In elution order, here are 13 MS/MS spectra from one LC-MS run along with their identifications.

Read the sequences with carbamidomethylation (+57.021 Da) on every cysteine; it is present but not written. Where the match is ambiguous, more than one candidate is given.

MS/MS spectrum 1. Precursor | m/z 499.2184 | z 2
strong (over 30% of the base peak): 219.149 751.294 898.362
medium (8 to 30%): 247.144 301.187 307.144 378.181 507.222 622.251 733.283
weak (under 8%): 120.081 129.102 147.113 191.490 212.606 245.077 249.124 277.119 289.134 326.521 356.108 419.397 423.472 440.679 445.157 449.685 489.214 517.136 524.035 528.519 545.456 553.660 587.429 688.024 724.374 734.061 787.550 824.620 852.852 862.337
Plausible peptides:
* VFEDEACK, probability 99%
Matched intensity: 90% | Taxon: Dehalococcoides mccartyi
Fragment ions:
mz,ion
751.294,y_6
219.149,a_2
898.362,y_7
622.251,y_5
247.144,b_2
733.283,y_6-H2O
307.144,y_2
507.222,y_4
378.181,y_3
449.685,y_7++
249.124,internal-FE-CO
277.119,internal-FE
489.214,y_4-H2O
147.113,y_1
445.157,internal-EDEA
129.102,y_1-H2O
245.077,internal-ED
289.134,y_2-H2O
440.679,y_7-H2O++
120.081,imm. F

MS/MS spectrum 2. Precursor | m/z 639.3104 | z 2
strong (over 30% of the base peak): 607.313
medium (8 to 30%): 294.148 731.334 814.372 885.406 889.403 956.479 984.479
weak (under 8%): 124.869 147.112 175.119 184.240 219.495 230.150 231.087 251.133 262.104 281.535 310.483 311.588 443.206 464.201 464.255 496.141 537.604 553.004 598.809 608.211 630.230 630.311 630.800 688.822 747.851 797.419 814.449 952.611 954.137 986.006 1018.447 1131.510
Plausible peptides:
* RAGEEAAEAVM[Oxidation]K, probability 90%
Matched intensity: 64% | Taxon: Dehalococcoides mccartyi
Fragment ions:
mz,ion
607.313,precursor-CH4SO++
984.479,b_10
956.479,a_10
294.148,y_2
885.406,b_9
814.372,b_8
1131.510,b_11
443.206,b_9++
630.800,precursor-NH3++
147.112,y_1
464.255,y_4
630.311,precursor-H2O++
230.150,y_2-CH4SO

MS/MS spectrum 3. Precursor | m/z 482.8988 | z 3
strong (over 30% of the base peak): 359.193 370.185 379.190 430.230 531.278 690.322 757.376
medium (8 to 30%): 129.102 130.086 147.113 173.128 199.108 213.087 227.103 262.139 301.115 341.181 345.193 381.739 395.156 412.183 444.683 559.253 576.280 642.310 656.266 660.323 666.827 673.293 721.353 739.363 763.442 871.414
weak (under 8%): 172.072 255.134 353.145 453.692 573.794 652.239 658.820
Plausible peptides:
* NGEKFNPETAPDK, probability 99%
Matched intensity: 83% | Taxon: Dehalococcoides mccartyi
Fragment ions:
mz,ion
531.278,y_5
359.193,y_3
379.190,y_7++
690.322,b_6
757.376,y_7
370.185,y_7-H2O++
430.230,y_4
673.293,b_6-NH3
227.103,internal-PE
642.310,y_6-H2O
660.323,y_6
129.102,y_1-H2O
147.113,y_1
576.280,b_5
739.363,y_7-H2O
412.183,b_4-NH3
199.108,internal-PE-CO
341.181,y_3-H2O
666.827,y_12++
262.139,y_2
301.115,b_3
559.253,b_5-NH3
130.086,y_1-NH3
213.087,internal-PD
871.414,y_8
172.072,b_2
573.794,y_10++

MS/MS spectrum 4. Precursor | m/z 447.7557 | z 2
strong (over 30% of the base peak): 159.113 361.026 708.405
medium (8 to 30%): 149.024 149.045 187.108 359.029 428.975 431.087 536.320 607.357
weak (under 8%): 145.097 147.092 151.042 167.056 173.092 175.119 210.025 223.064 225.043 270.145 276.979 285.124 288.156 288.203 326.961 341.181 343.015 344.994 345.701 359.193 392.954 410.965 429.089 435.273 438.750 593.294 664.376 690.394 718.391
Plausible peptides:
* SVTATFIR, probability 99%
Matched intensity: 51% | Taxon: Dehalococcoides mccartyi
Fragment ions:
mz,ion
708.405,y_6
159.113,a_2
536.320,y_4
607.357,y_5
187.108,b_2
435.273,y_3
345.701,y_6-H2O++
175.119,y_1
438.750,precursor-H2O++
359.193,b_4
690.394,y_6-H2O
173.092,internal-TA
145.097,internal-TA-CO
288.203,y_2
288.156,b_3
341.181,b_4-H2O
270.145,b_3-H2O

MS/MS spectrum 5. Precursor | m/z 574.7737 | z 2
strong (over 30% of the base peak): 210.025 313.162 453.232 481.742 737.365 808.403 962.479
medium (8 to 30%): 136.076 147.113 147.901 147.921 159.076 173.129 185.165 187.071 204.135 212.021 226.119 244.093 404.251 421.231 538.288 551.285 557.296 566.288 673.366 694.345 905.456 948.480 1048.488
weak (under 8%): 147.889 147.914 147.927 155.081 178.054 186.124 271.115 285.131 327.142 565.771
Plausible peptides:
* DAGPAWM[Oxidation]SIGK, probability 99%
Matched intensity: 65% | Taxon: Dehalococcoides mccartyi
Fragment ions:
mz,ion
453.232,y_8++
481.742,y_9++
737.365,y_6
808.403,y_7
962.479,y_9
905.456,y_8
551.285,y_5
159.076,a_2
204.135,y_2
404.251,y_4
187.071,b_2
226.119,internal-AGP
244.093,b_3
147.113,y_1
421.231,y_8-CH4SO++
673.366,y_6-CH4SO
155.081,internal-GP
565.771,precursor-H2O++
186.124,y_2-H2O

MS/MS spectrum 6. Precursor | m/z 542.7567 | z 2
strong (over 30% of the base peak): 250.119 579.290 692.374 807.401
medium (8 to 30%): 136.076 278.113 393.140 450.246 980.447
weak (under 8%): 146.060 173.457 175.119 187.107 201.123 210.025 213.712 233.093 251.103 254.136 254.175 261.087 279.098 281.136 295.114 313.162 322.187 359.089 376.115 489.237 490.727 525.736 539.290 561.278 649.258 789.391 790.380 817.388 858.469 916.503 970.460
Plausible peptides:
* NYDIEQFR, probability 99%
Matched intensity: 77% | Taxon: Dehalococcoides mccartyi
Fragment ions:
mz,ion
807.401,y_6
250.119,a_2
692.374,y_5
579.290,y_4
136.076,imm. Y
278.113,b_2
450.246,y_3
393.140,b_3
970.460,y_7
261.087,b_2-NH3
789.391,y_6-H2O
322.187,y_2
175.119,y_1
376.115,b_3-NH3
279.098,internal-YD
561.278,y_4-H2O
251.103,internal-YD-CO
790.380,y_6-NH3

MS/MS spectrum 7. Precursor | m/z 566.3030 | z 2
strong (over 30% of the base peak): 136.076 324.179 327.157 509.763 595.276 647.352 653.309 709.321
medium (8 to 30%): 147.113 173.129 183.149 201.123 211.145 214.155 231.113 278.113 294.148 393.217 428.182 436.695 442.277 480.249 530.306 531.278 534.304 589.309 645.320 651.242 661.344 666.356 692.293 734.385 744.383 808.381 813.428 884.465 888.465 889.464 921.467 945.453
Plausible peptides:
* LPIM[Oxidation]MAVANR, probability 90%
Matched intensity: 17% | Taxon: Dehalococcoides mccartyi
Fragment ions:
mz,ion
509.763,y_9++
808.381,y_7
530.306,y_5
661.344,y_6
183.149,a_2
534.304,precursor-CH4SO++
211.145,b_2
744.383,y_7-CH4SO
921.467,y_8

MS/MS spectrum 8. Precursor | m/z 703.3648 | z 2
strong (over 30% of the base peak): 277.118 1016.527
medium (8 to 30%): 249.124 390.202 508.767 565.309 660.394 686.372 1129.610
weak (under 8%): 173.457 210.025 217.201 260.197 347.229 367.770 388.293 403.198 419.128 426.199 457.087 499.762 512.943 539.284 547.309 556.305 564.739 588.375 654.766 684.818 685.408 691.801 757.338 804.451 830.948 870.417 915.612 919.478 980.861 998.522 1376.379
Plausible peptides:
* FEIPDTDAEKLK, probability 99%
Matched intensity: 80% | Taxon: Dehalococcoides mccartyi
Fragment ions:
mz,ion
1016.527,y_9
277.118,b_2
508.767,y_9++
249.124,a_2
565.309,y_10++
686.372,y_6-NH3
390.202,b_3
1129.610,y_10
919.478,y_8
804.451,y_7
499.762,y_9-H2O++
588.375,y_5
260.197,y_2
388.293,y_3
998.522,y_9-H2O
556.305,y_10-H2O++

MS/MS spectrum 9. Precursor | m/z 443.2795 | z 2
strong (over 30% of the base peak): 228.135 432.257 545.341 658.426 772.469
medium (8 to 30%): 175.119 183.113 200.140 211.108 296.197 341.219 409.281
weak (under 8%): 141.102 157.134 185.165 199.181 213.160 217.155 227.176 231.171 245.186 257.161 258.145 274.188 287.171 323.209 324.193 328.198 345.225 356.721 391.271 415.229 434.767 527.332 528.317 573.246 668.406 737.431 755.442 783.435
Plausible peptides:
* INLISAVR, probability 99%
Matched intensity: 88% | Taxon: Dehalococcoides mccartyi
Fragment ions:
mz,ion
432.257,y_4
658.426,y_6
545.341,y_5
228.135,b_2
772.469,y_7
341.219,b_3
200.140,a_2
211.108,b_2-NH3
175.119,y_1
199.181,internal-LI-CO
755.442,y_7-NH3
345.225,y_3
227.176,internal-LI
257.161,y_2-NH3
415.229,y_4-NH3
274.188,y_2
328.198,y_3-NH3
324.193,b_3-NH3
527.332,y_5-H2O
258.145,internal-SAV
434.767,precursor-NH3++
323.209,b_3-H2O
528.317,y_5-NH3

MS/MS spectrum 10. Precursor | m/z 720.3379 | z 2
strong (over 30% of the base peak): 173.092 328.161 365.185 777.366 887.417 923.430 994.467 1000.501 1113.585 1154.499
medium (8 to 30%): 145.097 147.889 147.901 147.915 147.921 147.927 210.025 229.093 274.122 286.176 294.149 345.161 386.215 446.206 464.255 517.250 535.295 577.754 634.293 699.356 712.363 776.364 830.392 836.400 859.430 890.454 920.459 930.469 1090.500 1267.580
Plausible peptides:
* TAICASDWAVAM[Oxidation]K, probability 99%
Matched intensity: 58% | Taxon: Dehalococcoides mccartyi
Fragment ions:
mz,ion
994.467,y_9
1154.499,y_10
923.430,y_8
173.092,b_2
365.185,y_3
1090.500,y_10-CH4SO
145.097,a_2
286.176,b_3
1267.580,y_11
274.122,internal-IC
294.149,y_2
577.754,y_10++
634.293,y_11++
464.255,y_4
930.469,y_9-CH4SO
836.400,y_7
859.430,y_8-CH4SO
517.250,b_5
446.206,b_4
535.295,y_5
345.161,internal-AIC

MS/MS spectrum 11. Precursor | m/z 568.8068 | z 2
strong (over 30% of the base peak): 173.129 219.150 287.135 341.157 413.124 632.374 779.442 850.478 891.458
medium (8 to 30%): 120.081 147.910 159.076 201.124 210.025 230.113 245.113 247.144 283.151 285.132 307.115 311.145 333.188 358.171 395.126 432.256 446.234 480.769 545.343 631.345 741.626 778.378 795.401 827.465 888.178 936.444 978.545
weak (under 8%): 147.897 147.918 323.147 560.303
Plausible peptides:
* TGQAFSLVTGR, probability 99%
Matched intensity: 50% | Taxon: Dehalococcoides mccartyi
Fragment ions:
mz,ion
779.442,y_7
850.478,y_8
632.374,y_6
173.129,internal-SL-CO
287.135,b_3
432.256,y_4
545.343,y_5
333.188,y_3
159.076,b_2
480.769,y_9-H2O++
358.171,b_4
201.124,internal-SL
120.081,imm. F
978.545,y_9

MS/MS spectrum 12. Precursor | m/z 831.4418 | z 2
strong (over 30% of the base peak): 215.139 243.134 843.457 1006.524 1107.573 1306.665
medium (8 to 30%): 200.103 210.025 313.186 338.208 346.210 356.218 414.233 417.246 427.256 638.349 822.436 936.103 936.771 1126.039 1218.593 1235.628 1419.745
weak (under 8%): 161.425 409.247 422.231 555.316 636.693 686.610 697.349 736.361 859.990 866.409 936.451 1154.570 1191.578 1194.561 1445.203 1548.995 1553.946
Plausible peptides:
* EIIAQTYPESIAAQK, probability 99%
Matched intensity: 78% | Taxon: Dehalococcoides mccartyi
Fragment ions:
mz,ion
843.457,y_8
1107.573,y_10
1006.524,y_9
1306.665,y_12
243.134,b_2
215.139,a_2
1235.628,y_11
356.218,b_3
417.246,y_4
338.208,b_3-H2O
1218.593,y_11-NH3
313.186,internal-IAQ
346.210,y_3
200.103,internal-AQ
1419.745,y_13
427.256,b_4
638.349,b_6-H2O
822.436,precursor-H2O++
414.233,internal-IAQT
422.231,y_8++
555.316,b_5
409.247,b_4-H2O

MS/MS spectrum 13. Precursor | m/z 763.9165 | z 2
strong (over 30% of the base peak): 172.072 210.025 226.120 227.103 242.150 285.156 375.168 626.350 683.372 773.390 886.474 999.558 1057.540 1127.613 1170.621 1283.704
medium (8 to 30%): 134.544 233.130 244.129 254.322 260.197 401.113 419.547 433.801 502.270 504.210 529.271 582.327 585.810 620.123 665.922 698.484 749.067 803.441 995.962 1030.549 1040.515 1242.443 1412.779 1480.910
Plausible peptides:
* GNLPVTTQVM[Oxidation]LLQP, probability 99%
Matched intensity: 53% | Taxon: Dehalococcoides mccartyi
Fragment ions:
mz,ion
227.103,y_2-NH3
226.120,y_2-H2O
172.072,b_2
1170.621,b_11
1283.704,b_12
285.156,b_3
1057.540,b_10
1127.613,y_10-H2O
683.372,b_7
375.168,internal-QVM[Oxidation]
626.350,internal-PVTTQV
244.129,y_2
1040.515,b_10-NH3
582.327,b_6
502.270,internal-M[Oxidation]LLQ

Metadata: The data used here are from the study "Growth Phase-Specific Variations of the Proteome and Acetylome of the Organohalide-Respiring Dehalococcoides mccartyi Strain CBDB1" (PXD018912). Organism of origin: Dehalococcoides mccartyi CBDB1. Conditions of this sample: strain: CBDB1; material: cells; medium: carbonate-buffered synthetic medium with acetate, hydrogen and 1,2,3-trichlorobenzene. The proteins underwent trypsin digestion.